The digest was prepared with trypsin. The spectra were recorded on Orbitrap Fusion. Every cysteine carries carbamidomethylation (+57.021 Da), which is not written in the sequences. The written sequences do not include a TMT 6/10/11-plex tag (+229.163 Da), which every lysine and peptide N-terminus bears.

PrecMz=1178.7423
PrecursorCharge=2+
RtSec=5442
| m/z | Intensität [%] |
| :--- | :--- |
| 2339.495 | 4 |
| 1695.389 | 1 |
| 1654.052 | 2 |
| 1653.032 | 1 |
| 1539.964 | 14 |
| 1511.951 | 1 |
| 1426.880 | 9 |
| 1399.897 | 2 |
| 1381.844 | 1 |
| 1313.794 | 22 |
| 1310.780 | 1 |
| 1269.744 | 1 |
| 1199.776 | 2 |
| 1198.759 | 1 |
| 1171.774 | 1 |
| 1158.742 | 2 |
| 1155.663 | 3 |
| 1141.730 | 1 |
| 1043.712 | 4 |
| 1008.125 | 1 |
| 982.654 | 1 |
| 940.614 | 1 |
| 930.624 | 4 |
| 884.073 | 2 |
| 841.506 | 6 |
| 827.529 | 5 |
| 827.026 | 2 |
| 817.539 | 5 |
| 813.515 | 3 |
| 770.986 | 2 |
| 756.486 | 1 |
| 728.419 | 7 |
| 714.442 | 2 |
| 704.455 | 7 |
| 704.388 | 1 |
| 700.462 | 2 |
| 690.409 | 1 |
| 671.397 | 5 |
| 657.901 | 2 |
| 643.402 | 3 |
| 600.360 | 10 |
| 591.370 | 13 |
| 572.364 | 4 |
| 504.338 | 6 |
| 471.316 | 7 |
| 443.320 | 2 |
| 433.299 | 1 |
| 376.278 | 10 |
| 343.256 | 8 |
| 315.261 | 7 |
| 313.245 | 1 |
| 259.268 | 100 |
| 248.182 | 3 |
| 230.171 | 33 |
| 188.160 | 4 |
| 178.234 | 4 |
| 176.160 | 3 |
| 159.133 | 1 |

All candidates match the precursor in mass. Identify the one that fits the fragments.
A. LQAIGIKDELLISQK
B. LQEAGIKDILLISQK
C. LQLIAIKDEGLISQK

It's B: LQEAGIKDILLISQK. Looking at matched b and y ions, we get 12 for A, 20 for B and 10 for C.

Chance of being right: 99%
Interpreted peaks: 230.171 [intact tag]; 315.261 [a1]; 343.256 [b1]; 376.278 [y1]; 443.320 [a2]; 471.316 [b2]; 504.338 [y2]; 572.364 [a3]; 591.370 [y3]; 600.360 [b3]; 643.402 [a4]; 671.397 [b4]; 704.455 [y4]; 728.419 [b5]; 817.539 [y5]; 827.026 [b11²⁺]; 841.506 [b6]; 930.624 [y6]; 1043.712 [y7]; 1158.742 [y8]; 1198.759 [b7]; 1313.794 [b8]; 1426.880 [b9]; 1539.964 [b10]; 1653.032 [b11]